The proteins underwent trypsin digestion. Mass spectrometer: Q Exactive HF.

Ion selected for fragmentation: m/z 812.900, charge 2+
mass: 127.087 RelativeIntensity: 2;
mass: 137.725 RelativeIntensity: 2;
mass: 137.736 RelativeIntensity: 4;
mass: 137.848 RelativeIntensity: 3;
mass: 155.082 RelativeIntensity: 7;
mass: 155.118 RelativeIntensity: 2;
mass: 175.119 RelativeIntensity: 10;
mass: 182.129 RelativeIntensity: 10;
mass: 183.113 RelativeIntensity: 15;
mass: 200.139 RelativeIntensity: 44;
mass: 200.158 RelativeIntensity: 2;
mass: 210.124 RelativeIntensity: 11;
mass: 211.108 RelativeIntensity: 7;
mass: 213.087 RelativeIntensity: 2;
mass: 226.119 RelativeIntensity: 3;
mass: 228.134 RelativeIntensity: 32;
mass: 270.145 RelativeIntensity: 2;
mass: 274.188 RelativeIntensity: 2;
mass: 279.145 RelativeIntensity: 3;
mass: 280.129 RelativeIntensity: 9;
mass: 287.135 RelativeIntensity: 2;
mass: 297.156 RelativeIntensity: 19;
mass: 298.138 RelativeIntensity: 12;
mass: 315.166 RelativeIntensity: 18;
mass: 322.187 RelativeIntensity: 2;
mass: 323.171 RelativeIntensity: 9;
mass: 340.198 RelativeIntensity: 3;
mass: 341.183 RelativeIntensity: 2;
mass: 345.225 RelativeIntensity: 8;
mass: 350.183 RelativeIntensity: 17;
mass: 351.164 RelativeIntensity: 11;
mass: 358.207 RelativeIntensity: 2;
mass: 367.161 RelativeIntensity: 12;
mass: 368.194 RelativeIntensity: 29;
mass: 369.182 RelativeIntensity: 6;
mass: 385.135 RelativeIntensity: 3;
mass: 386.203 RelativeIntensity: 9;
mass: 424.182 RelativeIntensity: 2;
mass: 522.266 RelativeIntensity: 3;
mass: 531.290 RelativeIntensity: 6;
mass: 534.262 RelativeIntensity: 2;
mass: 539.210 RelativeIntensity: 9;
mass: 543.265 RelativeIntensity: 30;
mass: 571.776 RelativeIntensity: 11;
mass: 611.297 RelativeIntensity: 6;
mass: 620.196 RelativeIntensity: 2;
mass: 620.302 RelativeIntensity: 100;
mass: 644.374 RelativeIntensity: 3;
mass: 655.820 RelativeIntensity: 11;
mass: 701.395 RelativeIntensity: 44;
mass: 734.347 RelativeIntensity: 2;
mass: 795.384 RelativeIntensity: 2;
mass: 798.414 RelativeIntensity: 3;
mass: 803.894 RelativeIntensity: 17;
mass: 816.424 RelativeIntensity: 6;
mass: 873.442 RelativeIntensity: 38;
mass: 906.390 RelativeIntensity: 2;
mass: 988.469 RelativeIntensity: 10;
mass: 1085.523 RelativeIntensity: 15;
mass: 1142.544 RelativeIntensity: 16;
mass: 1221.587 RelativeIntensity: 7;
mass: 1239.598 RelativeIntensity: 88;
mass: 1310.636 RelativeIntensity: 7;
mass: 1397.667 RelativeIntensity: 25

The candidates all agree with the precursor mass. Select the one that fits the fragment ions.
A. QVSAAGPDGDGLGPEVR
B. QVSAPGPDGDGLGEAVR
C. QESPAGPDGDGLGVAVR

Choice B (QVSAPGPDGDGLGEAVR). For the b and y ions, the match counts are 10 for A, 21 for B and 3 for C.

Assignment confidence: 0.99
Annotated peaks:
y13++: 620.302
y13: 1239.598
a2: 200.139
y7: 701.395
y9: 873.442
b2: 228.134
y11++: 543.265
b4-H2O: 368.194
y15: 1397.667
b3-H2O: 297.156
b3: 315.166
precursor-H2O++: 803.894
y12: 1142.544
y11: 1085.523
PGPD internal: 367.161
b3-NH3: 298.138
b2-H2O: 210.124
y12++: 571.776
y14++: 655.820
y10: 988.469
y1: 175.119
PGPDGD internal: 539.210
APGP internal: 323.171
b4: 386.203
y3: 345.225
PG internal: 155.082
y14: 1310.636
b2-NH3: 211.108
y13-H2O: 1221.587
y5: 531.290
y8: 816.424
y13-H2O++: 611.297
PDGD internal: 385.135
b6-H2O: 522.266
y8-H2O: 798.414
y6: 644.374
APG internal: 226.119
PGPDG internal: 424.182
PG-CO internal: 127.087
y2: 274.188
PD internal: 213.087
b10-H2O: 906.390
b8-H2O: 734.347
a4: 358.207
y11-H2O++: 534.262